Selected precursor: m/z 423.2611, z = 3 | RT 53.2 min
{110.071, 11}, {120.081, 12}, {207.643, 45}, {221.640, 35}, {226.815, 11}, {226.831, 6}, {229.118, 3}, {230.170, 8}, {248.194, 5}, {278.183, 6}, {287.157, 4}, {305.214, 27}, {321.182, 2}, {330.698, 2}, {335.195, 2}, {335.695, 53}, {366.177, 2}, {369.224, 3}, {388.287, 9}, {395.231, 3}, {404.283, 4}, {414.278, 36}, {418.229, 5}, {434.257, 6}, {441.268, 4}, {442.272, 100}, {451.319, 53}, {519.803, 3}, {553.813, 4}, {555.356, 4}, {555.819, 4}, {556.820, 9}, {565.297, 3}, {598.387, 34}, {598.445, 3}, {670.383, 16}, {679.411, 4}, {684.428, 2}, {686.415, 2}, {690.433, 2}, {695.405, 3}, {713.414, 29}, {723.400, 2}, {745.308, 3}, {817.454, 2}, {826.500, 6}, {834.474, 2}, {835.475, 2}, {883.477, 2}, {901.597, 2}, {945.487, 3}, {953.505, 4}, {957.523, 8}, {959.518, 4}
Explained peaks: 451.32 (y1), 598.39 (y2), 713.41 (y3), 826.50 (y4), 442.27 (b4), 555.36 (b5), 670.38 (b6), 817.45 (b7), 695.41 (y3-H2O), 229.12 (internal LD), 120.08 (F immonium), 305.21 (cleaved tag)
Possible sequences:
#1 LISQLDFK(+304.21), 0.65
Neutral mass: 1266.761 Da

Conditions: Digest: trypsin. For these measurements the instrument was Orbitrap Fusion Lumos.